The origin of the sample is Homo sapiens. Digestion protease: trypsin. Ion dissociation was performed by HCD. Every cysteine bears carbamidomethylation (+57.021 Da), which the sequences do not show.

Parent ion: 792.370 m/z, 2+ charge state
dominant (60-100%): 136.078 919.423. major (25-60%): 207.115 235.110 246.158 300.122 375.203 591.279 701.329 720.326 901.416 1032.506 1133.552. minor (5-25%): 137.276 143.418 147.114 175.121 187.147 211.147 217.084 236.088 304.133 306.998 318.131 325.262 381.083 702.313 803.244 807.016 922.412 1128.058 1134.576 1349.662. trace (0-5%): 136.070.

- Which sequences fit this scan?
  YASETLQAQ[+0.9840]SEEAR (confidence 0.90); YASETLQ[+0.9840]AQSEEAR (confidence 0.05)

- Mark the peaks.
  175.121 = y1 +R, 246.158 = y2 +A, 375.203 = y3 +E, 591.279 = y5 +SE, 720.326 = y6 +Q[+0.9840], 919.423 = y8 +QA, 1032.506 = y9 +L, 1133.552 = y10 +T, 235.110 = b2 +YA, 702.313 = y6-18, 901.416 = y8-18, 304.133 = b3-18, 207.115 = a2, 217.084 = internal SE, 300.122 = internal SET-18, 318.131 = internal SET, 136.078 = imm. Y